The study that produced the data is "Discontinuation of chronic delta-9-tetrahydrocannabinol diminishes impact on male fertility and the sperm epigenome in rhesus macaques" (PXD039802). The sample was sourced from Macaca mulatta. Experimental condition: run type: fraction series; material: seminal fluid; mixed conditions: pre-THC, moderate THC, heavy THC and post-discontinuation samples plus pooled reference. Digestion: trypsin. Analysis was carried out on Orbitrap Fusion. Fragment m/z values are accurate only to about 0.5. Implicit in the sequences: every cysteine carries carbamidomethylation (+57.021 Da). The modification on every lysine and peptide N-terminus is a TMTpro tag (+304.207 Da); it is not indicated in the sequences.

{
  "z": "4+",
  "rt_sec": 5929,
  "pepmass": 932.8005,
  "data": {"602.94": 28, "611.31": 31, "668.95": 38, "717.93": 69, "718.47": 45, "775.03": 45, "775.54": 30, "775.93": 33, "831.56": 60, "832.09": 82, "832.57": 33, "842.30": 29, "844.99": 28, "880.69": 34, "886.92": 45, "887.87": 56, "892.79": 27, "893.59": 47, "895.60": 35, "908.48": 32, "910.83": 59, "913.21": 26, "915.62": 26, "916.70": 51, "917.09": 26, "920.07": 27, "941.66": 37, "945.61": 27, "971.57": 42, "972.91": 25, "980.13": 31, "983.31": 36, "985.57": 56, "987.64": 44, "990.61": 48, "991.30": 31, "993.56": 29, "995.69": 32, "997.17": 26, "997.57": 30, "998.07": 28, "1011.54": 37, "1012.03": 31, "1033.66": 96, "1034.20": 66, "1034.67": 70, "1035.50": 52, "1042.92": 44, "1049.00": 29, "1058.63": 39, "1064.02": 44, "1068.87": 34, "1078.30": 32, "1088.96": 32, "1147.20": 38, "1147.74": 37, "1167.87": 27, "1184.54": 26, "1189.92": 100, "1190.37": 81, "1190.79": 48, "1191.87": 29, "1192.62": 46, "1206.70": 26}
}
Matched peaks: nothing assigned
Rank 1: no confident match
Measured neutral mass: 3727.173 Da